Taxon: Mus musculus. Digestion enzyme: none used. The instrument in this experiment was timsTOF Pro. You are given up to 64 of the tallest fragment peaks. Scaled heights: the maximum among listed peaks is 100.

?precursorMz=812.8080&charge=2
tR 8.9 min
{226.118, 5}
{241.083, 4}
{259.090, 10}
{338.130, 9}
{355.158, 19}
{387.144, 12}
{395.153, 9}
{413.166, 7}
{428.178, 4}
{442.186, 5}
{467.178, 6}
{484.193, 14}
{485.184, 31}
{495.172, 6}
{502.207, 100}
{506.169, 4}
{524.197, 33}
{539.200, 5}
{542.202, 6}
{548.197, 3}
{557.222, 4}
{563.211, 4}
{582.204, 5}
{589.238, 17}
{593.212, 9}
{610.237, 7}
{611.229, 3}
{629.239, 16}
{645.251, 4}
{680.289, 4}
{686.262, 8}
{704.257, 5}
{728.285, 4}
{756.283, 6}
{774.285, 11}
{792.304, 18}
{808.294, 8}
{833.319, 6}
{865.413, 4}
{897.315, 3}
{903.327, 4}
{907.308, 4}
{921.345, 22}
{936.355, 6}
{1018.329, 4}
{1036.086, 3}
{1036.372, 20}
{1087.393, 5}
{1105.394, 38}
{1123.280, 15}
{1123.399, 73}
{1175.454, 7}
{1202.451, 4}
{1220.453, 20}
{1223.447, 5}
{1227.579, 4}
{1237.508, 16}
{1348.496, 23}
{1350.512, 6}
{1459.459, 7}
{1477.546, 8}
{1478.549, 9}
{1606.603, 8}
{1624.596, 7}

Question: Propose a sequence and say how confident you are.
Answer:
- EPEGESYEDSPQEE | firm

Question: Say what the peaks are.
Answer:
- 226.118: int PQ
- 259.090: y2-H2O
- 338.130: b3-H2O
- 355.158: int PQE
- 387.144: y3-H2O
- 395.153: b4-H2O
- 413.166: b4
- 428.178: int DSPQ
- 485.184: y4-NH3
- 495.172: int SYED
- 502.207: y4
- 524.197: b5-H2O
- 542.202: b5
- 589.238: y5
- 611.229: b6-H2O
- 629.239: b6
- 686.262: y6-H2O
- 774.285: b7-H2O
- 792.304: b7
- 833.319: y7
- 903.327: b8-H2O
- 921.345: b8
- 1036.372: b9
- 1105.394: b10-H2O
- 1123.399: b10
- 1202.451: b11-H2O
- 1220.453: b11
- 1348.496: b12
- 1477.546: b13
- 1478.549: y13-NH3
- 1624.596: prec

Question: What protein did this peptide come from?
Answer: Beta-synuclein (Sncb, Q91ZZ3), residues 112 to 125.